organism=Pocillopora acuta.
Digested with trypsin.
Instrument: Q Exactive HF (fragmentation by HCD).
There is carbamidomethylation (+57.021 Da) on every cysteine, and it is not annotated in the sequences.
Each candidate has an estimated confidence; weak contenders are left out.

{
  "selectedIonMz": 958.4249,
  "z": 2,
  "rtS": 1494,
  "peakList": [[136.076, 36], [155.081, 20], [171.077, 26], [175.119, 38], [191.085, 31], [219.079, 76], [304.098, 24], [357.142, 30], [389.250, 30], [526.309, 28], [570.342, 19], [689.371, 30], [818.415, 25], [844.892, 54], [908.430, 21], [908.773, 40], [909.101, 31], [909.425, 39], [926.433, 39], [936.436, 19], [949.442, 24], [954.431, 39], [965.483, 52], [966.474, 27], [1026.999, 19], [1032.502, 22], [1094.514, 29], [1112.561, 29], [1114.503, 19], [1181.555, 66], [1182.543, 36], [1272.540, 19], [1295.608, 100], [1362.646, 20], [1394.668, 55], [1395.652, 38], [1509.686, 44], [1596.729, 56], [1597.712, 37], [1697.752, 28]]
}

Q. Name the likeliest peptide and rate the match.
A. M(ox)ATSDVNSEFEYHTIR, near certain

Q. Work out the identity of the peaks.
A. 136.08 immonium Y; 155.08 b2-CH4SO; 175.12 y1; 191.09 a2; 219.08 b2; 389.25 y3; 526.31 y4; 689.37 y5; 818.42 y6; 926.43 precursor-CH4SO++; 965.48 y7; 1094.51 y8; 1181.56 y9; 1295.61 y10; 1394.67 y11; 1509.69 y12; 1596.73 y13

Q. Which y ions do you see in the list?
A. y1, y3, y4, y5, y6, y7, y8, y9, y10, y11, y12 and y13.

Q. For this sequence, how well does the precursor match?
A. The deviation from the calculated m/z of 958.4282 is -3.4 ppm.

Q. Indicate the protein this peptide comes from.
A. Protein DD3-3 (pdam_00003549, A0A3M6V6G1, Pocillopora damicornis), residues 1588 to 1603.